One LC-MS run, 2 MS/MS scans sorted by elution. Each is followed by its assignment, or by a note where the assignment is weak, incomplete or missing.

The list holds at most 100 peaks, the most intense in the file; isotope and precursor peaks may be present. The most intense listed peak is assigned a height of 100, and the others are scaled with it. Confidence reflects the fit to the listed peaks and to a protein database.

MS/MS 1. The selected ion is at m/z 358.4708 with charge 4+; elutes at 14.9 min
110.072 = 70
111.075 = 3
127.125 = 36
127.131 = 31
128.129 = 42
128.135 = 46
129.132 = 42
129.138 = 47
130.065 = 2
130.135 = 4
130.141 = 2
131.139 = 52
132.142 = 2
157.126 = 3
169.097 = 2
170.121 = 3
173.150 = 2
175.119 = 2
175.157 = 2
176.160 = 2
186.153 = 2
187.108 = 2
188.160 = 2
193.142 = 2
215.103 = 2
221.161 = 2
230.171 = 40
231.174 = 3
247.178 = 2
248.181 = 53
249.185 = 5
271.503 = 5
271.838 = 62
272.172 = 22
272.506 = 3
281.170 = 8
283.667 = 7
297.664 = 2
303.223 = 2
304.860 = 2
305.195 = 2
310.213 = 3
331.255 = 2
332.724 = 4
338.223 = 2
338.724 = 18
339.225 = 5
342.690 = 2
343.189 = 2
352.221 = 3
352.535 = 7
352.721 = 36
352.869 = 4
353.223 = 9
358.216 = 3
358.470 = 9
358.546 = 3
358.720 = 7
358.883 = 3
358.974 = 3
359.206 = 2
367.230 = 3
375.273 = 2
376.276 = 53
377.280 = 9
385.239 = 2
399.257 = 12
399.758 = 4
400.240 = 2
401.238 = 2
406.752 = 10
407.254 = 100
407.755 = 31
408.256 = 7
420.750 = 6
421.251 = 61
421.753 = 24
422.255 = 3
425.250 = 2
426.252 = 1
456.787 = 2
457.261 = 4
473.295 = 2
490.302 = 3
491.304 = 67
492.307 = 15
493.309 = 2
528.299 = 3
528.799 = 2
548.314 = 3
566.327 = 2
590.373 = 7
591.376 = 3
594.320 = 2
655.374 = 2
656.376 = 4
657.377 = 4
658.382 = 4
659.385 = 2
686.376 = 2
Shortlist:
- [TMT6plex]-QQLELVDK[TMT6plex]: 30%
- none of these: 70%
Labelled peaks: 127.13: tag reporter, 127.13: tag reporter, 128.13: tag reporter, 128.14: tag reporter, 129.13: tag reporter, 129.14: tag reporter, 130.14: tag reporter, 130.14: tag reporter, 131.14: tag reporter, 132.14: tag reporter isotope, 230.17: cleaved tag, 231.17: cleaved tag isotope, 358.47: precursor 4+, 358.72: precursor 4+ isotope, 358.97: precursor 4+ 2nd isotope, 376.28: y1, 377.28: y1 isotope, 473.30: y6 2+, 491.30: y2, 492.31: y2 isotope, 493.31: y2 2nd isotope, 590.37: y3, 591.38: y3 isotope

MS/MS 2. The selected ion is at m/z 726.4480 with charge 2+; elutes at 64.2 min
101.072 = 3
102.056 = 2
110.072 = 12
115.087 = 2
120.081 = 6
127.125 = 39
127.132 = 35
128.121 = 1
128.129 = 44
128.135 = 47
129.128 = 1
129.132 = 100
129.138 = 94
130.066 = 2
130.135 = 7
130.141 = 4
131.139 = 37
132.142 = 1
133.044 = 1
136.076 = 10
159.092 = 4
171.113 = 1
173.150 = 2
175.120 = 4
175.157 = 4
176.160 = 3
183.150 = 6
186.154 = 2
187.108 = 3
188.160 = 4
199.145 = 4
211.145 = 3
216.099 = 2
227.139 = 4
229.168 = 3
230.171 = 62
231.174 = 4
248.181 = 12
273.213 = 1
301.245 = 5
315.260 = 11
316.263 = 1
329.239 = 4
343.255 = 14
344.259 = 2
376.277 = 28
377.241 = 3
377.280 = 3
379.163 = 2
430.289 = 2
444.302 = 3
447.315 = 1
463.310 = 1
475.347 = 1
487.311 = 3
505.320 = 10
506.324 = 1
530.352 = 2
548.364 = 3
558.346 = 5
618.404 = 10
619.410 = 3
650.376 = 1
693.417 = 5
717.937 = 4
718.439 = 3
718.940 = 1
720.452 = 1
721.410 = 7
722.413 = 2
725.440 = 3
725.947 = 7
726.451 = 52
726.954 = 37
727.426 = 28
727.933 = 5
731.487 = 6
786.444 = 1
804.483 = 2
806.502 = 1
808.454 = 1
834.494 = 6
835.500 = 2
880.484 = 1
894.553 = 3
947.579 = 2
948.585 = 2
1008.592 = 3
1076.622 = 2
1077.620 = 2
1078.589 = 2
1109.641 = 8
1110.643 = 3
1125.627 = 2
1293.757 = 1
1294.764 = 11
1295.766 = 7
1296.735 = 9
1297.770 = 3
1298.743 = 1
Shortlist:
- [Acetyl]-SK[TMT6plex]YAIEIK[TMT6plex]: 75%
- none of these: 25%
Labelled peaks: 102.06: a1, 127.13: tag reporter, 127.13: tag reporter, 128.12: tag reporter, 128.13: tag reporter, 128.14: tag reporter, 129.13: tag reporter, 129.13: tag reporter, 129.14: tag reporter, 130.14: tag reporter, 130.14: tag reporter, 131.14: tag reporter, 132.14: tag reporter isotope, 136.08: imm(Y), 230.17: cleaved tag, 231.17: cleaved tag isotope, 376.28: y1, 377.28: y1 isotope, 487.31: b2, 618.40: y3, 619.41: y3 isotope, 650.38: b3, 693.42: a4, 717.94: precursor-NH3 2+, 718.44: precursor-NH3 2+ isotope, 718.94: precursor-NH3 2+ 2nd isotope, 721.41: b4, 722.41: b4 isotope, 726.45: precursor 2+, 726.95: precursor 2+ isotope, 731.49: y4, 806.50: a5, 834.49: b5, 835.50: b5 isotope, 947.58: y6-H2O, 948.59: y6-H2O isotope, 1076.62: b7, 1077.62: b7 isotope

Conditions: The proteins underwent trypsin digestion. Recorded with HCD fragmentation (instrument: Q Exactive).